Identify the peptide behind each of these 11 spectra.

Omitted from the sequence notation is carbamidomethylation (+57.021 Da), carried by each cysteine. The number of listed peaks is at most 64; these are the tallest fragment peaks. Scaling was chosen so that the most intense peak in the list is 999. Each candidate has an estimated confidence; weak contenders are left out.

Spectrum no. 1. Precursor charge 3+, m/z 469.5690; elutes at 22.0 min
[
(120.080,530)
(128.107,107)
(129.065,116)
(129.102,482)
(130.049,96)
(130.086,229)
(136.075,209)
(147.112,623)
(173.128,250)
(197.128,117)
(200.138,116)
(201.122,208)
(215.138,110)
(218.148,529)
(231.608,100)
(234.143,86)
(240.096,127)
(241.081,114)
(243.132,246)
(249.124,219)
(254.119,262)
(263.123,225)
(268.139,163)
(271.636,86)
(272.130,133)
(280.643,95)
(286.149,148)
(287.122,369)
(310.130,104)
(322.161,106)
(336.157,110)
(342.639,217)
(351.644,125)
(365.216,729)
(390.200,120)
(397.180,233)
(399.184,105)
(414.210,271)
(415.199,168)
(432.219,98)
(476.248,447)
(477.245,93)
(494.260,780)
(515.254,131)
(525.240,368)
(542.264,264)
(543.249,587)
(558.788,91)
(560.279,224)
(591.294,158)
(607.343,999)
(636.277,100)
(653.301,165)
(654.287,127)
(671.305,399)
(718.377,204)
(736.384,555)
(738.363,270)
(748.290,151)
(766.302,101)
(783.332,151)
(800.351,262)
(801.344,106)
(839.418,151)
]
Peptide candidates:
* EREQQELEFAK (prob. 0.99)
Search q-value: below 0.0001
Taxon: Caenorhabditis elegans
Assigned peaks:
[
(120.080,530) (Imm-F)
(128.107,107) (?)
(129.065,116) (?)
(129.102,482) (y(1)-18)
(130.049,96) (?)
(130.086,229) (y(1)-17)
(136.075,209) (?)
(147.112,623) (y(1))
(173.128,250) (?)
(197.128,117) (?)
(200.138,116) (y(2)-18)
(201.122,208) (y(2)-17)
(215.138,110) (int(EL-28))
(218.148,529) (y(2))
(231.608,100) (?)
(234.143,86) (?)
(240.096,127) (?)
(241.081,114) (?)
(243.132,246) (int(EL))
(249.124,219) (?)
(254.119,262) (?)
(263.123,225) (b(4)-18^2)
(268.139,163) (b(2)-18)
(271.636,86) (?)
(272.130,133) (b(4)^2)
(280.643,95) (?)
(286.149,148) (b(2))
(287.122,369) (?)
(310.130,104) (?)
(322.161,106) (?)
(336.157,110) (b(5)^2)
(342.639,217) (?)
(351.644,125) (?)
(365.216,729) (y(3))
(390.200,120) (int(LEF))
(397.180,233) (b(3)-18)
(399.184,105) (?)
(414.210,271) (int(REQ))
(415.199,168) (?)
(432.219,98) (?)
(476.248,447) (y(4)-18)
(477.245,93) (?)
(494.260,780) (y(4))
(515.254,131) (a(4))
(525.240,368) (b(4)-18)
(542.264,264) (int(REQQ))
(543.249,587) (b(4))
(558.788,91) (?)
(560.279,224) (?)
(591.294,158) (?)
(607.343,999) (y(5))
(636.277,100) (?)
(653.301,165) (b(5)-18)
(654.287,127) (b(5)-17)
(671.305,399) (b(5))
(718.377,204) (y(6)-18)
(736.384,555) (y(6))
(738.363,270) (?)
(748.290,151) (?)
(766.302,101) (?)
(783.332,151) (b(6)-17)
(800.351,262) (b(6))
(801.344,106) (?)
(839.418,151) (?)
]

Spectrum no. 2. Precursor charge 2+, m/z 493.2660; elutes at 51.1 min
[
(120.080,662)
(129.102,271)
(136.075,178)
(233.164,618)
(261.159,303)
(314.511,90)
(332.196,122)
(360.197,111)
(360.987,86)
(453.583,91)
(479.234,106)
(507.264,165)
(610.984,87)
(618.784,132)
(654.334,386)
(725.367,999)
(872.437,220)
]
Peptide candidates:
* LFAFFANR (prob. 0.99)
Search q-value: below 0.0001
Taxon: Caenorhabditis elegans
Assigned peaks:
[
(120.080,662) (Imm-F)
(129.102,271) (?)
(136.075,178) (?)
(233.164,618) (a(2))
(261.159,303) (b(2))
(314.511,90) (?)
(332.196,122) (b(3))
(360.197,111) (y(3))
(360.987,86) (?)
(453.583,91) (?)
(479.234,106) (?)
(507.264,165) (y(4))
(610.984,87) (?)
(618.784,132) (?)
(654.334,386) (y(5))
(725.367,999) (y(6))
(872.437,220) (y(7))
]

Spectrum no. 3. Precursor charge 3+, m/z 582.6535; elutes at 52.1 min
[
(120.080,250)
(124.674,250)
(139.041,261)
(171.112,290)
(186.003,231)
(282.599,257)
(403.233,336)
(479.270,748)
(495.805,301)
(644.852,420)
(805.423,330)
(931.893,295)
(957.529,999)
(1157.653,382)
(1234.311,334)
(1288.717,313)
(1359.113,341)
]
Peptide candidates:
* LGSTVMSLPDLLESKR (prob. 0.90)
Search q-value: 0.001
Taxon: Caenorhabditis elegans
Assigned peaks:
[
(120.080,250) (?)
(124.674,250) (?)
(139.041,261) (?)
(171.112,290) (b(2))
(186.003,231) (?)
(282.599,257) (?)
(403.233,336) (?)
(479.270,748) (y(8)^2)
(495.805,301) (?)
(644.852,420) (y(11)^2)
(805.423,330) (?)
(931.893,295) (?)
(957.529,999) (y(8))
(1157.653,382) (y(10))
(1234.311,334) (?)
(1288.717,313) (y(11))
(1359.113,341) (?)
]

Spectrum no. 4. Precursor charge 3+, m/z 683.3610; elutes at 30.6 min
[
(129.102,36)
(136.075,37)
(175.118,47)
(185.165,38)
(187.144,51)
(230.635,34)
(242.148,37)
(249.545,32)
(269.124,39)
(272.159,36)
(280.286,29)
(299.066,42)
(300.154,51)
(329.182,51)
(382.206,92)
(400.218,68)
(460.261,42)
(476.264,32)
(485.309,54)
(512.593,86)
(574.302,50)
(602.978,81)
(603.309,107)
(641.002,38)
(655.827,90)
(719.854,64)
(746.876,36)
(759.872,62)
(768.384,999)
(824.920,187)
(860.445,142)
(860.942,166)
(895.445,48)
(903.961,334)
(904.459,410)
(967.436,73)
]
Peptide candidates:
* AGLSALPQHIVSNNADRER (prob. 0.90)
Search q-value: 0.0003
Taxon: Caenorhabditis elegans
Assigned peaks:
[
(129.102,36) (?)
(136.075,37) (?)
(175.118,47) (y(1))
(185.165,38) (?)
(187.144,51) (?)
(230.635,34) (y(3)^2)
(242.148,37) (b(3))
(249.545,32) (?)
(269.124,39) (?)
(272.159,36) (int(LSA))
(280.286,29) (?)
(299.066,42) (?)
(300.154,51) (?)
(329.182,51) (b(4))
(382.206,92) (b(5)-18)
(400.218,68) (b(5))
(460.261,42) (y(3))
(476.264,32) (?)
(485.309,54) (?)
(512.593,86) (?)
(574.302,50) (?)
(602.978,81) (y(16)^3)
(603.309,107) (y(16)^3 M+1)
(641.002,38) (?)
(655.827,90) (y(11)^2)
(719.854,64) (y(12)^2)
(746.876,36) (?)
(759.872,62) (y(13)-17^2)
(768.384,999) (y(13)^2)
(824.920,187) (y(14)^2)
(860.445,142) (y(15)^2)
(860.942,166) (y(15)^2 M+1)
(895.445,48) (y(16)-17^2)
(903.961,334) (y(16)^2)
(904.459,410) (y(16)^2 M+1)
(967.436,73) (?)
]

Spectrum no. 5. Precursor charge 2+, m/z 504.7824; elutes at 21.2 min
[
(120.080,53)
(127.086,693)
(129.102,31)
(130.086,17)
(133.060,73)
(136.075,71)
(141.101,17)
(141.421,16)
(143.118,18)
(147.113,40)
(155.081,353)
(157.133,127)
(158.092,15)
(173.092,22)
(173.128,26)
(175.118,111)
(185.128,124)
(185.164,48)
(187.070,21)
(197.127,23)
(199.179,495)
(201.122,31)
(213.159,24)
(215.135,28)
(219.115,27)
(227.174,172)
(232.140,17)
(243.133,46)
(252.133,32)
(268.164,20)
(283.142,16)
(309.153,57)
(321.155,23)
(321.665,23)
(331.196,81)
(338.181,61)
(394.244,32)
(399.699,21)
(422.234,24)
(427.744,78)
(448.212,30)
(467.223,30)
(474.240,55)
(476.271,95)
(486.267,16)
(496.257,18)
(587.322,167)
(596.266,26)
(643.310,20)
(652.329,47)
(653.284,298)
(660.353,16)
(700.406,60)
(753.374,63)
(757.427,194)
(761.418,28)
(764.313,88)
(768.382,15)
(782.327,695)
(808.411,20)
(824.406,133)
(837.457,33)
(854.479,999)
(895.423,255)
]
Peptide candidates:
* GPPGIINQGR (prob. 0.99)
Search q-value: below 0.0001
Taxon: Caenorhabditis elegans
Assigned peaks:
[
(120.080,53) (?)
(127.086,693) (a(2))
(129.102,31) (?)
(130.086,17) (?)
(133.060,73) (?)
(136.075,71) (?)
(141.101,17) (?)
(141.421,16) (?)
(143.118,18) (?)
(147.113,40) (?)
(155.081,353) (b(2))
(157.133,127) (?)
(158.092,15) (y(1)-17)
(173.092,22) (?)
(173.128,26) (?)
(175.118,111) (y(1))
(185.128,124) (?)
(185.164,48) (?)
(187.070,21) (?)
(197.127,23) (?)
(199.179,495) (int(II-28))
(201.122,31) (?)
(213.159,24) (?)
(215.135,28) (?)
(219.115,27) (?)
(227.174,172) (int(II))
(232.140,17) (y(2))
(243.133,46) (?)
(252.133,32) (b(3))
(268.164,20) (int(PGI))
(283.142,16) (?)
(309.153,57) (b(4))
(321.155,23) (?)
(321.665,23) (?)
(331.196,81) (?)
(338.181,61) (?)
(394.244,32) (a(5))
(399.699,21) (?)
(422.234,24) (b(5))
(427.744,78) (y(8)^2)
(448.212,30) (?)
(467.223,30) (?)
(474.240,55) (y(4))
(476.271,95) (y(9)^2)
(486.267,16) (?)
(496.257,18) (?)
(587.322,167) (y(5))
(596.266,26) (?)
(643.310,20) (?)
(652.329,47) (?)
(653.284,298) (?)
(660.353,16) (?)
(700.406,60) (y(6))
(753.374,63) (?)
(757.427,194) (y(7))
(761.418,28) (?)
(764.313,88) (?)
(768.382,15) (?)
(782.327,695) (?)
(808.411,20) (?)
(824.406,133) (?)
(837.457,33) (y(8)-17)
(854.479,999) (y(8))
(895.423,255) (?)
]

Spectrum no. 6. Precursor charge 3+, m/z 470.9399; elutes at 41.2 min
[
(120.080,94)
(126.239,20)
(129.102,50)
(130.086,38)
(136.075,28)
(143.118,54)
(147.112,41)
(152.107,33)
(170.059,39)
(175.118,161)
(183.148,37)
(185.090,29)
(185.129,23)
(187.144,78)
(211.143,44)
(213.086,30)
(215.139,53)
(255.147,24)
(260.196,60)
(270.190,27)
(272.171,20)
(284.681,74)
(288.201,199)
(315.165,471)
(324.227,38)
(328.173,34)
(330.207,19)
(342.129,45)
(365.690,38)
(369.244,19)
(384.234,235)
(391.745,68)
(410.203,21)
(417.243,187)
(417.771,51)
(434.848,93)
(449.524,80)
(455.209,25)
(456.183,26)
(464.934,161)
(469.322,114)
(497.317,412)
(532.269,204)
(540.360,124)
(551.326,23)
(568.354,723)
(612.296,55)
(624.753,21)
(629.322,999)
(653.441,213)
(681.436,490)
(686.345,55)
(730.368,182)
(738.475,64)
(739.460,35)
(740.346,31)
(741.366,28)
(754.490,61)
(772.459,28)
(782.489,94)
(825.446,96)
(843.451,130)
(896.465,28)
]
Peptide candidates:
* RLNLALTPDELR (prob. 0.99)
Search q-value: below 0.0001
Taxon: Caenorhabditis elegans
Assigned peaks:
[
(120.080,94) (?)
(126.239,20) (?)
(129.102,50) (?)
(130.086,38) (?)
(136.075,28) (?)
(143.118,54) (?)
(147.112,41) (?)
(152.107,33) (?)
(170.059,39) (?)
(175.118,161) (y(1))
(183.148,37) (?)
(185.090,29) (int(PD-28))
(185.129,23) (int(LA))
(187.144,78) (int(LT-28))
(211.143,44) (?)
(213.086,30) (int(PD))
(215.139,53) (int(LT))
(255.147,24) (?)
(260.196,60) (?)
(270.190,27) (b(2))
(272.171,20) (?)
(284.681,74) (b(5)^2)
(288.201,199) (y(2))
(315.165,471) (y(5)^2)
(324.227,38) (?)
(328.173,34) (?)
(330.207,19) (?)
(342.129,45) (int(PDE))
(365.690,38) (y(6)^2)
(369.244,19) (?)
(384.234,235) (b(3))
(391.745,68) (b(7)^2)
(410.203,21) (?)
(417.243,187) (y(3))
(417.771,51) (?)
(434.848,93) (?)
(449.524,80) (?)
(455.209,25) (int(PDEL))
(456.183,26) (?)
(464.934,161) (prec-18^3)
(469.322,114) (a(4))
(497.317,412) (b(4))
(532.269,204) (y(4))
(540.360,124) (a(5))
(551.326,23) (b(5)-17)
(568.354,723) (b(5))
(612.296,55) (y(5)-17)
(624.753,21) (?)
(629.322,999) (y(5))
(653.441,213) (a(6))
(681.436,490) (b(6))
(686.345,55) (?)
(730.368,182) (y(6))
(738.475,64) (?)
(739.460,35) (?)
(740.346,31) (?)
(741.366,28) (?)
(754.490,61) (a(7))
(772.459,28) (?)
(782.489,94) (b(7))
(825.446,96) (y(7)-18)
(843.451,130) (y(7))
(896.465,28) (?)
]

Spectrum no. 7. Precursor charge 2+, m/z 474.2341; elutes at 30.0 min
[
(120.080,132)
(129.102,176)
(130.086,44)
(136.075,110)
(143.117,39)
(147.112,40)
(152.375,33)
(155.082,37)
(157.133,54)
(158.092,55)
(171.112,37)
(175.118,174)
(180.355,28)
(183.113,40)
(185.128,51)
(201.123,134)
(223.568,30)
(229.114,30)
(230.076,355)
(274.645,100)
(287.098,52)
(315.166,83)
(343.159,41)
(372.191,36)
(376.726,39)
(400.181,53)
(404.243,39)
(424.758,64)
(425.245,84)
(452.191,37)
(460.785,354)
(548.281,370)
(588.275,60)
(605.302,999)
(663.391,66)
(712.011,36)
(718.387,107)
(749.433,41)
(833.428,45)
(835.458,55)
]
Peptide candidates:
* GGDLGPFER (prob. 0.99)
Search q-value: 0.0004
Taxon: Caenorhabditis elegans
Assigned peaks:
[
(120.080,132) (Imm-F)
(129.102,176) (?)
(130.086,44) (?)
(136.075,110) (?)
(143.117,39) (int(LG-28))
(147.112,40) (?)
(152.375,33) (?)
(155.082,37) (int(GP))
(157.133,54) (?)
(158.092,55) (y(1)-17)
(171.112,37) (int(LG))
(175.118,174) (y(1))
(180.355,28) (?)
(183.113,40) (?)
(185.128,51) (?)
(201.123,134) (?)
(223.568,30) (?)
(229.114,30) (?)
(230.076,355) (b(3))
(274.645,100) (y(4)^2)
(287.098,52) (?)
(315.166,83) (a(4))
(343.159,41) (b(4))
(372.191,36) (?)
(376.726,39) (?)
(400.181,53) (b(5))
(404.243,39) (?)
(424.758,64) (?)
(425.245,84) (?)
(452.191,37) (?)
(460.785,354) (?)
(548.281,370) (y(4))
(588.275,60) (y(5)-17)
(605.302,999) (y(5))
(663.391,66) (?)
(712.011,36) (?)
(718.387,107) (y(6))
(749.433,41) (?)
(833.428,45) (?)
(835.458,55) (?)
]

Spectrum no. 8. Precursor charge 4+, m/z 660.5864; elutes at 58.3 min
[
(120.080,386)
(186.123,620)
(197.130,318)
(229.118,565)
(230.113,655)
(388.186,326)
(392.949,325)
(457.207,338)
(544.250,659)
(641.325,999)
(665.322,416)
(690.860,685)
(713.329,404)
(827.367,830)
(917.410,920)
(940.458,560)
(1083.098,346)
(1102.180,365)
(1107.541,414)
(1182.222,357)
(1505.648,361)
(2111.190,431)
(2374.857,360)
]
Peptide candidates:
* ATHYAPFEITQVVEILNTENHGR (prob. 0.90)
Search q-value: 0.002
Taxon: Caenorhabditis elegans
Assigned peaks:
[
(120.080,386) (Imm-F)
(186.123,620) (?)
(197.130,318) (?)
(229.118,565) (int(VE))
(230.113,655) (int(TQ))
(388.186,326) (?)
(392.949,325) (?)
(457.207,338) (?)
(544.250,659) (b(5))
(641.325,999) (y(11)^2)
(665.322,416) (?)
(690.860,685) (y(12)^2)
(713.329,404) (y(6))
(827.367,830) (y(7))
(917.410,920) (b(8))
(940.458,560) (y(8))
(1083.098,346) (?)
(1102.180,365) (?)
(1107.541,414) (?)
(1182.222,357) (?)
(1505.648,361) (?)
(2111.190,431) (?)
(2374.857,360) (?)
]

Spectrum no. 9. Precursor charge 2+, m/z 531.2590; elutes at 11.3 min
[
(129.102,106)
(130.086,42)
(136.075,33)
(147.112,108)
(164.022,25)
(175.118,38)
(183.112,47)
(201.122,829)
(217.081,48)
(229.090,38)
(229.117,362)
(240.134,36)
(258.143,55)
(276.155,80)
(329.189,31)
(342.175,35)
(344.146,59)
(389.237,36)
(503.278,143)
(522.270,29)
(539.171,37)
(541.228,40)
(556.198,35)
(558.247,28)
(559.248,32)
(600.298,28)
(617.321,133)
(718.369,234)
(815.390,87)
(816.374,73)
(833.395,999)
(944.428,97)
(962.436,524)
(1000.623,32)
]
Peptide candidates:
* VEDTNGGIEK (prob. 0.99)
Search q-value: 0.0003
Taxon: Caenorhabditis elegans
Assigned peaks:
[
(129.102,106) (y(1)-18)
(130.086,42) (y(1)-17)
(136.075,33) (?)
(147.112,108) (y(1))
(164.022,25) (?)
(175.118,38) (?)
(183.112,47) (?)
(201.122,829) (a(2))
(217.081,48) (int(DT))
(229.090,38) (int(NGG))
(229.117,362) (b(2))
(240.134,36) (?)
(258.143,55) (y(2)-18)
(276.155,80) (y(2))
(329.189,31) (?)
(342.175,35) (int(NGGI))
(344.146,59) (b(3))
(389.237,36) (y(3))
(503.278,143) (y(5))
(522.270,29) (?)
(539.171,37) (?)
(541.228,40) (?)
(556.198,35) (?)
(558.247,28) (?)
(559.248,32) (?)
(600.298,28) (y(6)-17)
(617.321,133) (y(6))
(718.369,234) (y(7))
(815.390,87) (y(8)-18)
(816.374,73) (y(8)-17)
(833.395,999) (y(8))
(944.428,97) (y(9)-18)
(962.436,524) (y(9))
(1000.623,32) (?)
]

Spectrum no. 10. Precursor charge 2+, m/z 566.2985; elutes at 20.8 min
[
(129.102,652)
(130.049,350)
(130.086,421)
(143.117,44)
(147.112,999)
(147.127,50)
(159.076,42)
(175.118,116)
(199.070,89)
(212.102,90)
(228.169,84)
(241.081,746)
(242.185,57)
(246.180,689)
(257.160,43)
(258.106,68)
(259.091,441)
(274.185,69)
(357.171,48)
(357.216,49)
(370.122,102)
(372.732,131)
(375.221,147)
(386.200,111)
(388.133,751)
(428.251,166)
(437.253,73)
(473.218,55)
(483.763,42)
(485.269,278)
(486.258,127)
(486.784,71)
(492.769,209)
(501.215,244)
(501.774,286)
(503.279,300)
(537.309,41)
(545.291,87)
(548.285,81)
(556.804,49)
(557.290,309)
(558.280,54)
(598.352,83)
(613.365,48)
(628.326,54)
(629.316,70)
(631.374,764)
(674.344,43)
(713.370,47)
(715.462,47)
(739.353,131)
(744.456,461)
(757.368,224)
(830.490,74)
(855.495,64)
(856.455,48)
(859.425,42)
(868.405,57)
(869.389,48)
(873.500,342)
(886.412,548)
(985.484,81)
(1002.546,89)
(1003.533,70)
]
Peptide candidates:
* [Acetyl]-SEEIKQEVK (prob. 0.99)
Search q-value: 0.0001
Taxon: Caenorhabditis elegans
Assigned peaks:
[
(129.102,652) (y(1)-18)
(130.049,350) (b(1))
(130.086,421) (y(1)-17)
(143.117,44) (?)
(147.112,999) (y(1))
(147.127,50) (?)
(159.076,42) (?)
(175.118,116) (?)
(199.070,89) (?)
(212.102,90) (?)
(228.169,84) (y(2)-18)
(241.081,746) (b(2)-18)
(242.185,57) (int(IK))
(246.180,689) (y(2))
(257.160,43) (int(KQ))
(258.106,68) (int(QE))
(259.091,441) (b(2))
(274.185,69) (?)
(357.171,48) (?)
(357.216,49) (?)
(370.122,102) (b(3)-18)
(372.732,131) (y(6)^2)
(375.221,147) (y(3))
(386.200,111) (int(KQE))
(388.133,751) (b(3))
(428.251,166) (y(7)-18^2)
(437.253,73) (y(7)^2)
(473.218,55) (a(4))
(483.763,42) (?)
(485.269,278) (y(4)-18)
(486.258,127) (y(4)-17)
(486.784,71) (?)
(492.769,209) (y(8)-18^2)
(501.215,244) (b(4))
(501.774,286) (y(8)^2)
(503.279,300) (y(4))
(537.309,41) (?)
(545.291,87) (?)
(548.285,81) (?)
(556.804,49) (?)
(557.290,309) (prec-18^2)
(558.280,54) (?)
(598.352,83) (?)
(613.365,48) (y(5)-18)
(628.326,54) (?)
(629.316,70) (b(5))
(631.374,764) (y(5))
(674.344,43) (?)
(713.370,47) (?)
(715.462,47) (?)
(739.353,131) (b(6)-18)
(744.456,461) (y(6))
(757.368,224) (b(6))
(830.490,74) (?)
(855.495,64) (y(7)-18)
(856.455,48) (?)
(859.425,42) (?)
(868.405,57) (b(7)-18)
(869.389,48) (b(7)-17)
(873.500,342) (y(7))
(886.412,548) (b(7))
(985.484,81) (b(8))
(1002.546,89) (y(8))
(1003.533,70) (?)
]

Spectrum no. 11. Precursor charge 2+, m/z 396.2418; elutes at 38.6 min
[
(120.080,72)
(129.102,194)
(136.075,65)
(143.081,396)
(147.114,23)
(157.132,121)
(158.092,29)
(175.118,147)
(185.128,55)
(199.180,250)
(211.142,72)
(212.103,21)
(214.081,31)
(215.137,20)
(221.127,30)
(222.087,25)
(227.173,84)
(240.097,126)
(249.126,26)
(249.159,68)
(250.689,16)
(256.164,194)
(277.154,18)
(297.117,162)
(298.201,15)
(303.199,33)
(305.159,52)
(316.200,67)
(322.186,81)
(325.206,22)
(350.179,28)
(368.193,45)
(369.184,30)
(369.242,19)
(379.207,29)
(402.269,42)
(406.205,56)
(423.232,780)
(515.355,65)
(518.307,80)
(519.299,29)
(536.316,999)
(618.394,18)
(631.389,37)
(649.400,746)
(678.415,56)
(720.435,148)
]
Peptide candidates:
* AALLTFR (prob. 0.99)
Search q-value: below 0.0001
Taxon: Caenorhabditis elegans
Assigned peaks:
[
(120.080,72) (Imm-F)
(129.102,194) (?)
(136.075,65) (?)
(143.081,396) (b(2))
(147.114,23) (?)
(157.132,121) (int(AL-28))
(158.092,29) (y(1)-17)
(175.118,147) (y(1))
(185.128,55) (int(AL))
(199.180,250) (int(LL-28))
(211.142,72) (?)
(212.103,21) (?)
(214.081,31) (?)
(215.137,20) (int(LT))
(221.127,30) (?)
(222.087,25) (?)
(227.173,84) (int(LL))
(240.097,126) (?)
(249.126,26) (?)
(249.159,68) (?)
(250.689,16) (?)
(256.164,194) (b(3))
(277.154,18) (?)
(297.117,162) (?)
(298.201,15) (?)
(303.199,33) (?)
(305.159,52) (y(2)-17)
(316.200,67) (y(5)-18^2)
(322.186,81) (y(2))
(325.206,22) (y(5)^2)
(350.179,28) (?)
(368.193,45) (?)
(369.184,30) (?)
(369.242,19) (?)
(379.207,29) (?)
(402.269,42) (?)
(406.205,56) (y(3)-17)
(423.232,780) (y(3))
(515.355,65) (?)
(518.307,80) (y(4)-18)
(519.299,29) (?)
(536.316,999) (y(4))
(618.394,18) (?)
(631.389,37) (y(5)-18)
(649.400,746) (y(5))
(678.415,56) (?)
(720.435,148) (y(6))
]

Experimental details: The sample originates from Caenorhabditis elegans. Digestion was done with trypsin. MS2 spectra: HCD, acquired on Orbitrap Exploris 480.